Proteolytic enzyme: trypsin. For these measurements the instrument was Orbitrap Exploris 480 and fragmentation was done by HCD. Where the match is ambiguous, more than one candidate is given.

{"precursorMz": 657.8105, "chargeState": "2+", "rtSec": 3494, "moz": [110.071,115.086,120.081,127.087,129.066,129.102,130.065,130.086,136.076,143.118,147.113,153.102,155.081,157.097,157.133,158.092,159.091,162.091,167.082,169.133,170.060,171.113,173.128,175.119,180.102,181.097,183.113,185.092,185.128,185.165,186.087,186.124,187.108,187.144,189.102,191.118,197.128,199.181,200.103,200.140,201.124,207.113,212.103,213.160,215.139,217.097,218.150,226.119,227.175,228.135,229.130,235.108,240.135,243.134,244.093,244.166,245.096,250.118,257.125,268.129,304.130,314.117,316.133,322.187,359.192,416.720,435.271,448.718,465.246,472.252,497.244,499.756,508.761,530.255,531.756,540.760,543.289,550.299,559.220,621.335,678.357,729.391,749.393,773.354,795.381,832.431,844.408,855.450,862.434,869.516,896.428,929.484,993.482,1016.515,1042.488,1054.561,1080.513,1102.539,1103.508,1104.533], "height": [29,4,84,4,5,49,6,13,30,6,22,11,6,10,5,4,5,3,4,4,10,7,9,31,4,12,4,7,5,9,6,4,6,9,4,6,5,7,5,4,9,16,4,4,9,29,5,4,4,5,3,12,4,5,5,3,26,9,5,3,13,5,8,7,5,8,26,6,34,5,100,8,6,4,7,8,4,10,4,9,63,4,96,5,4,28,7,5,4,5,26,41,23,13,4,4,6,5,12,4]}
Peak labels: 175.119: y1 +R, 322.187: y2 +F, 435.271: y3 +L, 550.299: y4 +D, 621.335: y5 +A, 678.357: y6 +G, 749.393: y7 +A, 896.428: y8 +M(ox), 448.718: y8++, 993.482: y9 +P, 497.244: y9++, 1080.513: y10 +S, 540.760: y10++, 235.108: b2 +FS, 158.092: y1-NH3, 832.431: y8-CH4SO, 416.720: y8-CH4SO++, 929.484: y9-CH4SO, 465.246: y9-CH4SO++, 1016.515: y10-CH4SO, 508.761: y10-CH4SO++, 531.756: y10-H2O++, 217.097: b2-H2O, 304.130: b3-H2O, 207.113: a2, 129.066: internal AG, 157.097: internal SP-CO, 167.082: internal SP-H2O, 185.092: internal SP, 200.103: internal AGA, 244.093: internal GAD, 245.096: internal PM(ox), 316.133: internal PM(ox)A, 559.220: internal PM(ox)AGAD, 120.081: imm(F)
Assignment: FSSPM(ox)AGADLFR
Probability correct: 99%
Close rivals: -
Modified residues: oxidation on M5; Chemical formula: C58H87N15O18S; Intensity explained: 62%; Measured neutral mass: 1313.606 Da